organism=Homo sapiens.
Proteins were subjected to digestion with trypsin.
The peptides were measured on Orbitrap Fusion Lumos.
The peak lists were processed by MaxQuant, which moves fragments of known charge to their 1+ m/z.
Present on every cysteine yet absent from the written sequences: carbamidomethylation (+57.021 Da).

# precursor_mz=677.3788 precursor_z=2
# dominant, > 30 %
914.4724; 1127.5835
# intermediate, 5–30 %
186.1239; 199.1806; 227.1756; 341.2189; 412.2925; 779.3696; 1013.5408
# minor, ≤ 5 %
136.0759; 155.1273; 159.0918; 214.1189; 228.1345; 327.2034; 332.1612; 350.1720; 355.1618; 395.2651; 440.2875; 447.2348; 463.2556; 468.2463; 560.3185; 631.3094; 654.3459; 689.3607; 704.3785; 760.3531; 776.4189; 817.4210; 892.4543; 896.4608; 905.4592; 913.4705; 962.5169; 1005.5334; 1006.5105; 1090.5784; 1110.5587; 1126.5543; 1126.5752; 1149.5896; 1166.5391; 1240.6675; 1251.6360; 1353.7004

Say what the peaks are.
914.4724 (y7); 1127.5835 (y9); 341.2189 (b3); 199.1806 (a2); 227.1756 (b2); 1013.5408 (y8); 412.2925 (a4); 186.1239 (internal NV-CO); 1240.6675 (y10); 440.2875 (b4); 228.1345 (internal LN); 468.2463 (internal PQEL); 760.3531 (internal PQELYE); 1110.5587 (y9-NH3); 631.3094 (internal PQELY); 327.2034 (internal LNV); 447.2348 (y3); 896.4608 (y7-H2O); 560.3185 (y4); 817.4210 (y6); 214.1189 (internal NV); 689.3607 (y5); 355.1618 (internal PQE); 136.0759 (Y immonium); 155.1273 (y1)

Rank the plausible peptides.
1) ILNVPQELYEK(+8.01)	0.99

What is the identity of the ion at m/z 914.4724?
Assignment for m/z 914.4724: y7, i.e. the last 7 residues (PQELYEK), charge 1+.